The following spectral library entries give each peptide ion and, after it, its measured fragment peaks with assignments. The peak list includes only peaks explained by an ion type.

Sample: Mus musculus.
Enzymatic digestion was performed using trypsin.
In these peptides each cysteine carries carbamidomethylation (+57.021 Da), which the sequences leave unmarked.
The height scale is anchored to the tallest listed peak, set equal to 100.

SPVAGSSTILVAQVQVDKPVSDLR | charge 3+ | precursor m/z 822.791
101.072=7 [Imm-Q]
143.118=4 [int(VA-CO)]
157.097=53 [a2]
169.133=19 [int(PV-CO)]
171.113=7 [int(VA)]
175.119=9 [y1]
185.092=70 [b2]
197.128=16 [int(PV)]
200.102=10 [int(AQ)]
228.134=7 [int(QV)]
266.150=27 [b3-H2O]
268.166=14 [int(PVA)]
284.160=65 [b3]
288.203=100 [y2]
299.171=9 [int(VAQ)]
315.164=4 [int(VAGS)]
325.187=5 [int(PVAG)]
327.202=9 [a4]
328.223=4 [int(TIL)]
337.185=5 [b4-H2O]
355.198=32 [b4]
412.218=11 [b5]
415.254=5 [int(STIL)]
471.258=5 [a6]
481.240=11 [b6-H2O]
490.267=5 [y4]
499.250=14 [b6]
568.276=6 [b7-H2O]
628.355=6 [y11++]
683.871=5 [y12-NH3++]
686.383=51 [y6]
727.904=19 [y13++]
777.433=15 [y14++]
782.411=8 [b9-H2O]
793.775=6 [y23+++]
814.478=45 [y7]
833.976=23 [y15++]
890.517=11 [y16++]
913.497=7 [b10]
929.503=27 [y8]
941.044=11 [y17++]
984.559=19 [y18++]
1012.565=4 [b11]
1028.078=12 [y19++]
1028.569=35 [y9]
1056.585=48 [y20++]
1083.100=4 [y21-H2O++]
1092.100=50 [y21++]
1139.607=8 [y10-NH3]
1141.637=13 [y22++]
1156.629=43 [y10]
1255.698=26 [y11]
1366.730=8 [y12-NH3]
1383.760=23 [y12]
1454.796=48 [y13]
1553.860=21 [y14]
How sure: very strong

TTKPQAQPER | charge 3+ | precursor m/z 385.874
101.071=16 [Imm-Q]
102.055=3 [Imm-E]
112.087=2 [Imm-R-NH3]
157.096=8 [b3-H2O++]
158.092=4 [y1-NH3]
175.121=38 [y1]
185.092=4 [b2-H2O]
198.123=3 [int(PQ-CO)]
199.107=3 [int(PE-CO)]
200.103=2 [int(QA)]
201.110=13 [y3++]
203.102=9 [b2]
212.138=6 [int(TK-H2O)]
226.118=21 [int(PQ)]
226.154=6 [int(KP)]
227.101=5 [int(PE)]
230.150=8 [int(TK)]
256.133=4 [y4-H2O++]
286.151=2 [y2-H2O]
287.133=2 [y2-NH3]
297.156=10 [int(PQA)]
304.160=6 [y2]
313.187=2 [b3-H2O]
314.180=8 [b6++]
383.204=5 [y3-H2O]
384.183=9 [y3-NH3]
401.214=100 [y3]
404.700=14 [y7-NH3++]
413.214=31 [y7++]
425.213=5 [int(PQAQ)]
468.253=2 [y8-H2O++]
468.750=5 [y8-NH3++]
477.260=17 [y8++]
511.262=3 [y4-H2O]
512.245=13 [y4-NH3]
519.270=3 [y9-NH3++]
527.786=3 [y9++]
529.273=9 [y4]
538.298=2 [b5-H2O]
556.304=3 [b5]
583.281=6 [y5-NH3]
600.309=20 [y5]
609.333=3 [b6-H2O]
627.344=5 [b6]
711.341=4 [y6-NH3]
728.367=8 [y6]
808.395=8 [y7-NH3]
825.420=47 [y7]
How sure: very strong

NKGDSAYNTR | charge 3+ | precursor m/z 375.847
112.087=4 [Imm-R-NH3]
113.071=3 [b2-H2O++]
136.076=100 [Imm-Y]
158.092=5 [y1-NH3]
175.119=23 [y1]
216.098=8 [int(NT)]
226.118=5 [b2-NH3]
243.144=4 [b2]
259.140=7 [y2-NH3]
276.164=14 [y2]
278.113=4 [int(YN)]
370.175=4 [precursor-NH3+++]
372.195=4 [y3-H2O]
373.177=22 [y3-NH3]
390.206=75 [y3]
398.168=4 [b4-NH3]
415.193=4 [b4]
484.212=9 [b5-H2O]
502.224=15 [b5]
535.266=2 [y4-H2O]
536.246=7 [y4-NH3]
553.272=48 [y4]
555.258=5 [b6-H2O]
573.263=15 [b6]
624.306=3 [y5]
How sure: very strong

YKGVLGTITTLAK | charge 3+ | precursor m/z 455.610
129.102=96 [y1-H2O]
130.086=17 [y1-NH3]
131.081=4 [int(GT-CO)]
136.076=48 [Imm-Y]
141.066=3 [int(GT-H2O)]
143.117=3 [int(LG-CO)]
147.113=33 [y1]
157.097=8 [int(GV)]
159.076=3 [int(GT)]
171.112=3 [int(LG)]
185.091=6 [int(TT-H2O)]
185.128=3 [int(LA)]
185.165=8 [int(VL-CO)]
187.144=19 [int(TI-CO)]
197.128=5 [int(TI-H2O)]
200.139=8 [y2-H2O]
201.123=8 [y2-NH3]
203.102=7 [int(TT)]
213.159=4 [int(VL)]
215.139=13 [int(TI)]
218.150=36 [y2]
270.180=6 [int(GVL)]
275.137=4 [b2-NH3]
285.191=3 [int(KGV)]
292.165=9 [b2]
298.177=31 [int(TIT-H2O)]
316.187=12 [int(TIT)]
327.201=4 [int(GVLG)]
331.234=23 [y3]
349.186=5 [b3]
351.202=4 [b7-H2O++]
365.226=4 [y7-H2O++]
387.223=7 [int(TTLA)]
398.275=4 [int(KGVL)]
420.261=6 [a4]
432.281=30 [y4]
448.256=9 [b4]
450.281=3 [y9-H2O++]
515.321=6 [y5-H2O]
533.329=100 [y5]
561.338=6 [b5]
590.367=3 [a6]
592.371=4 [y12-H2O++]
618.359=8 [b6]
646.412=24 [y6]
701.398=19 [b7-H2O]
719.411=18 [b7]
747.457=5 [y7]
786.470=12 [y8-H2O]
804.478=9 [y8]
814.475=4 [b8-H2O]
899.550=7 [y9-H2O]
How sure: very strong

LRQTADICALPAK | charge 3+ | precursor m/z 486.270
101.072=16 [Imm-Q]
127.087=7 [b2-NH3++]
129.102=51 [y1-H2O]
130.086=27 [y1-NH3]
133.043=19 [Imm-C(cam)]
147.113=66 [y1]
200.140=6 [y2-H2O]
201.124=19 [y2-NH3]
218.150=18 [y2]
253.167=8 [b2-NH3]
315.202=95 [y3]
345.160=9 [int(ICA)]
401.206=16 [int(TADI)]
428.287=16 [y4]
499.323=25 [y5]
570.338=8 [b5]
659.353=32 [y6]
685.361=100 [b6]
How sure: very strong

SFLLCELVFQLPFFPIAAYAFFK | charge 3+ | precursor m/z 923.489
101.071=9 [Imm-Q]
120.081=78 [Imm-F]
129.102=6 [y1-H2O]
136.075=5 [Imm-Y]
147.113=7 [y1]
183.149=20 [int(LP-CO)]
207.113=28 [a2]
211.144=12 [int(LP)]
217.133=52 [int(PF-CO)]
235.107=38 [b2]
242.148=5 [int(QL)]
243.133=3 [int(EL)]
245.128=66 [int(PF)]
247.144=3 [int(VF)]
274.121=3 [int(LC)]
276.134=33 [int(FQ)]
282.181=12 [int(PIA)]
290.080=9 [int(CE)]
294.181=9 [y2]
306.144=5 [int(AAY)]
330.180=4 [b3-H2O]
342.202=5 [int(ELV)]
348.191=31 [b3]
353.218=10 [int(PIAA)]
358.212=4 [int(LPF)]
375.203=6 [int(VFQ)]
377.182=6 [int(AAYA)]
382.177=3 [int(YAF)]
389.216=7 [int(FQL)]
392.195=23 [int(PFF)]
403.163=25 [int(LCE)]
429.249=4 [int(FPIA)]
441.247=9 [y3]
443.263=7 [b4-H2O]
453.210=3 [int(AYAF)]
461.275=8 [b4]
488.284=10 [int(LVFQ)]
502.234=9 [int(CELV)]
512.286=17 [y4]
514.281=14 [y9++]
587.319=16 [int(PIAAYA)]
602.336=6 [int(PFFPI)]
621.305=7 [b5]
673.368=7 [int(PFFPIA)]
675.349=17 [y5]
709.875=7 [y12++]
722.348=3 [a6]
746.382=15 [y6]
750.349=15 [b6]
817.424=31 [y7]
845.419=13 [b7-H2O]
863.435=19 [b7]
930.510=15 [y8]
944.484=10 [b8-H2O]
962.500=22 [b8]
1027.560=100 [y9]
1091.560=3 [b9-H2O]
1109.561=10 [b9]
1174.626=25 [y10]
1237.630=7 [b10]
1321.703=11 [y11]
1350.710=6 [b11]
1418.747=57 [y12]
How sure: very strong